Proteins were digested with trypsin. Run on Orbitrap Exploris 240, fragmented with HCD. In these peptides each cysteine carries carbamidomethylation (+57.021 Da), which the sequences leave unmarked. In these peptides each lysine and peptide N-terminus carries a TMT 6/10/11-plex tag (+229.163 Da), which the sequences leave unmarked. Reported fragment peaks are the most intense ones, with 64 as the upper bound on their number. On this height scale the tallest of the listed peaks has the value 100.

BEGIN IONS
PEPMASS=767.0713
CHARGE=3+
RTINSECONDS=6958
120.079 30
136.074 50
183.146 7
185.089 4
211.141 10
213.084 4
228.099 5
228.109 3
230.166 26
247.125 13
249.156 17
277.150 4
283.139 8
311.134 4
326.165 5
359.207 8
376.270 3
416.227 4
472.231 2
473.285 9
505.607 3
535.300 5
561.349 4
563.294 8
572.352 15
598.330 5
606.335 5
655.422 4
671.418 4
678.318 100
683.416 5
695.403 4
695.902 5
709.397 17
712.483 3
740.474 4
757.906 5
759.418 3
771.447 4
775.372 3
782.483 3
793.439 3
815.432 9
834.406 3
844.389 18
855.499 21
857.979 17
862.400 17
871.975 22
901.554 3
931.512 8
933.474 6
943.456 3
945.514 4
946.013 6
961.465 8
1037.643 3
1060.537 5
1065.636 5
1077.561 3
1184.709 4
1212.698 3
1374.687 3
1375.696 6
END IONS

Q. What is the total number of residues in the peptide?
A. Residues: 16.

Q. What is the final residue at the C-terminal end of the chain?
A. D = aspartate.

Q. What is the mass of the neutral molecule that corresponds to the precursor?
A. The calculation (m/z − 1.00728) × 3 returns 2298.192 Da.

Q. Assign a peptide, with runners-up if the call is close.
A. {"EGFDPSVVKDPLFYLD": "99%"}

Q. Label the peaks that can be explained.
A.
- y2, 247.125
- b1, 359.207
- b2, 416.227
- b3, 563.294
- b4, 678.318
- b5, 775.372
- b6, 862.400
- b7, 961.465
- b8, 1060.537
- b9++, 709.397
- b11++, 815.432
- b12++, 871.975
- b13++, 945.514
- b6-H2O, 844.389
- b7-H2O, 943.456
- b10-H2O++, 757.906
- a3, 535.300
- a6, 834.406
- a7, 933.474
- int PL-CO, 183.146
- int PS, 185.089
- int PL, 211.141
- int DP, 213.084
- int YL-CO, 249.156
- int YL, 277.150
- int FY-CO, 283.139
- int FY, 311.134
- int DPL, 326.165
- int KD, 473.285
- int VKD, 572.352
- int VVKD, 671.418
- int KDPL, 683.416
- int PSVVK, 740.474
- int PSVVKD, 855.499
- F immonium, 120.079
- Y immonium, 136.074
- whole tag, 230.166
- b13++ M+1, 946.013

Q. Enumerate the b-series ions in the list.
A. b1, b2, b3, b4, b5, b6, b7, b8, b9, b11, b12 and b13.

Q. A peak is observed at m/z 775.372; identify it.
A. The peak at m/z 775.372 is assigned to b5, which represents the first 5 residues (EGFDP), charge 1+.

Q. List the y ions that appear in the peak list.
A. y2.